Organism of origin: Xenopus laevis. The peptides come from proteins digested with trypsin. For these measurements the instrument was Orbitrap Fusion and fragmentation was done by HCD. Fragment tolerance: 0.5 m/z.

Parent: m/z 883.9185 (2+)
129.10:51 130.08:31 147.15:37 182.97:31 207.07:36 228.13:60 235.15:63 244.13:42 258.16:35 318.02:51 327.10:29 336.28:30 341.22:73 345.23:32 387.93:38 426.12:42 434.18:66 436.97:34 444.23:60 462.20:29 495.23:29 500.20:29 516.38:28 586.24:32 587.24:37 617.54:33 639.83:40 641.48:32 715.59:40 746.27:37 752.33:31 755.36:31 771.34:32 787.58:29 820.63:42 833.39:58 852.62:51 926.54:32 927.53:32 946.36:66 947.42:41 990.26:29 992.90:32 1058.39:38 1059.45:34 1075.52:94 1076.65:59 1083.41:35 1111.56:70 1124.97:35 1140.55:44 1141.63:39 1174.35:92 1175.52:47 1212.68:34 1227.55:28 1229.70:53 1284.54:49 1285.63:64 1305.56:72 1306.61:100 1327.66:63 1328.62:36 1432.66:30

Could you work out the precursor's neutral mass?
Result 1765.822 Da; calc: (m/z − 1.00728) × 2.

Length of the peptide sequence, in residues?
It has 16 residues.

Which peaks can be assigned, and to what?
129.10 is y1-H2O | 147.15 is y1 | 462.20 is b5 | 516.38 is y4 | 746.27 is y6 | 833.39 is y7 | 946.36 is y8 | 947.42 is y8 13C | 1075.52 is y9 | 1076.65 is y9 13C | 1174.35 is y10 | 1175.52 is y10 13C | 1305.56 is y11

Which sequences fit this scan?
MGSSVMVEISDDQLQK
ID confidence: 99%
Also possible: -